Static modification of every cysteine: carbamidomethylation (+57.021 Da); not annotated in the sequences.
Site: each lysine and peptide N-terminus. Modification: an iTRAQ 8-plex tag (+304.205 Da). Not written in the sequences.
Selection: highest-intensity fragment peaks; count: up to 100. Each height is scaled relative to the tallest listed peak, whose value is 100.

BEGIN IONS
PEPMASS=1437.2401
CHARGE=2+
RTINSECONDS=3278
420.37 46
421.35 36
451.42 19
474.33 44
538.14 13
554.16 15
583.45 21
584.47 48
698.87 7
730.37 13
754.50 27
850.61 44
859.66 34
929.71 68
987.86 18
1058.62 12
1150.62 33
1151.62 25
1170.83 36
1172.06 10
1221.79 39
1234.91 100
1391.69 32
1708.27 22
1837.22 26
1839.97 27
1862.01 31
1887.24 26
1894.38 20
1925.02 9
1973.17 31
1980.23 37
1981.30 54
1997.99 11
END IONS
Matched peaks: 538.14 -> y4, 1234.91 -> y10, 1887.24 -> y13 +YGK, 420.37 -> b1 +D, 583.45 -> b2 +Y, 730.37 -> b3 +F, 859.66 -> b4 +E, 987.86 -> b5 +Q, 1150.62 -> b6 +Y, 1981.30 -> b11, 1151.62 -> b6 isotope
Possible sequences:
1) DYFEQYGKIEVIEIM(+15.99)TDR (prob. 0.99)
Modified residues: oxidation on M15; Molecular formula: C115[13C]14H201N29[15N]2O40S; Precursor error: -4.2 ppm; Explained intensity: 37%; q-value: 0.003; Source protein: Heterogeneous nuclear ribonucleoprotein A1 (Hnrnpa1, P04256)

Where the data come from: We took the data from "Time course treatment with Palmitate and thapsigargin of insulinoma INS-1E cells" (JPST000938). Sample from Rattus rattus. Protease: trypsin. Mass spectrometer: LTQ Orbitrap Velos. Fragmentation method: CID. Fragment tolerance: 0.5 m/z.